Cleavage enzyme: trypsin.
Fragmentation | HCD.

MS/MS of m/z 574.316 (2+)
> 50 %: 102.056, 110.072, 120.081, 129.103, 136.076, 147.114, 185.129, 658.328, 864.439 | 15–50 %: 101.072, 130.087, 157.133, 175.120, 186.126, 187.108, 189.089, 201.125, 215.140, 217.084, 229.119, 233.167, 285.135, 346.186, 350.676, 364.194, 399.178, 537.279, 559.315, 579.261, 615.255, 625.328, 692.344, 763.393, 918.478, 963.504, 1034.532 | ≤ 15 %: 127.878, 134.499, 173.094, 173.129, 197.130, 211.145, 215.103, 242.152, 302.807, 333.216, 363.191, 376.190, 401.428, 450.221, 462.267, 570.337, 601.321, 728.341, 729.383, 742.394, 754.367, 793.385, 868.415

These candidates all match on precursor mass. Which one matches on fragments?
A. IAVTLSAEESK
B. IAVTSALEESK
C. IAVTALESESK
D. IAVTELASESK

(C)

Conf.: secure, 99%
Fragment matches: 102.056 immonium E | 129.103 y_1-H2O | 130.087 y_1-NH3 | 147.114 y_1 | 157.133 a_2 | 185.129 b_2 | 363.191 y_3 | 450.221 y_4 | 579.261 y_5 | 692.344 y_6 | 763.393 y_7 | 864.439 y_8 | 963.504 y_9 | 1034.532 y_10